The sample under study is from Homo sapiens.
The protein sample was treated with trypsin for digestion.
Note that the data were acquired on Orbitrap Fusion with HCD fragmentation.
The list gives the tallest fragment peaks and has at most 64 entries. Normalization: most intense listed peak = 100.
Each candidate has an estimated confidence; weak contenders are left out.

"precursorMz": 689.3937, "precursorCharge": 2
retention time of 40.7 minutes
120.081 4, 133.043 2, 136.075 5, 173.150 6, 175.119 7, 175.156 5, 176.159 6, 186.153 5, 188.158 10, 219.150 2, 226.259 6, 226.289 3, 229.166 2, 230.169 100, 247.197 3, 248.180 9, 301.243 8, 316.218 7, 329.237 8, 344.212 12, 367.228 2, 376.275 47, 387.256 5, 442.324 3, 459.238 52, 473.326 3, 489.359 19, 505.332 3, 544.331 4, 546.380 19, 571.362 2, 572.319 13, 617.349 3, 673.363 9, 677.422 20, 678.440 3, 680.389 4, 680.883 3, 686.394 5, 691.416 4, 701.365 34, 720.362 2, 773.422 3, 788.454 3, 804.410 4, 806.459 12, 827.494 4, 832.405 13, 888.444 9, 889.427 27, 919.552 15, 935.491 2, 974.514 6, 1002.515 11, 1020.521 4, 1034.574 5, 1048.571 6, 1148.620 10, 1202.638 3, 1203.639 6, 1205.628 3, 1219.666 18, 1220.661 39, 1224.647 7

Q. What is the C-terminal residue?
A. Lysine (K)

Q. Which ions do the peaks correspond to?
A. tag ion = 230.169 | a1 = 316.218 | b1 = 344.212 | y1 = 376.275 | b2 = 459.238 | y2 = 489.359 | a3 = 544.331 | y3 = 546.380 | b3 = 572.319 | y4 = 677.422 | prec-H2O 2+ = 680.389 | prec-NH3 2+ = 680.883 | b4 = 701.365 | y5-H2O = 788.454 | a5 = 804.410 | y5 = 806.459 | b5 = 832.405 | b6 = 889.427 | y6 = 919.552 | a7 = 974.514 | b7 = 1002.515 | y7 = 1034.574

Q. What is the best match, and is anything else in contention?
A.
#1 [TMT6plex]-NDLEMGIK[TMT6plex] - 0.99

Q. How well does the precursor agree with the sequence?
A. Theoretical m/z = 689.3942, thus error = -0.8 ppm.